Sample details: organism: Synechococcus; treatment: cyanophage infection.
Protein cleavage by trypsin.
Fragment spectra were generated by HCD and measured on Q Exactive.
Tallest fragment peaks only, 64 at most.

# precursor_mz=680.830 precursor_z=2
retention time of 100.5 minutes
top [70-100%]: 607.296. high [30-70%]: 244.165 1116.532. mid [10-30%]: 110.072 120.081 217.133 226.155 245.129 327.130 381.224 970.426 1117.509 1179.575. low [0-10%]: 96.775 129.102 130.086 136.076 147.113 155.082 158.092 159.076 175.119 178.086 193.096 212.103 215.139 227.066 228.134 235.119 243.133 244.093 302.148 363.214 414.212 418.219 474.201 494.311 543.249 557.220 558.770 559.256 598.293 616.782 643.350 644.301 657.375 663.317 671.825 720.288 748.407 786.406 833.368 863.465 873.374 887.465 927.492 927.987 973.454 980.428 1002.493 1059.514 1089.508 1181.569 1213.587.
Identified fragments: H immonium (110.07), F immonium (120.08), y1-H2O (129.10), y1-NH3 (130.09), Y immonium (136.08), y1 (147.11), int. PG (155.08), int. PGG (212.10), a2 (217.13), y2-H2O (226.16), int. HP (235.12), y2 (244.17), b2 (245.13), b3 (302.15), int. PGGD (327.13), y3-H2O (363.21), y3 (381.22), int. YLH (414.21), b5 (474.20), y4 (494.31), int. EYLH (543.25), int. PGGDTE (557.22), y10++ (558.77), b10++ (559.26), y11-H2O++ (598.29), y11++ (607.30), y5 (657.38), parent-H2O++ (671.83), y6 (786.41), y7 (887.47), b9 (980.43), y8 (1002.49), y9 (1059.51), a10 (1089.51), y10 (1116.53), b10 (1117.51), y11 (1213.59)
Assignment: FPGGDTEYLHPK, 99%
Theoretical neutral mass: 1359.6459 Da
Intensity explained: 80%
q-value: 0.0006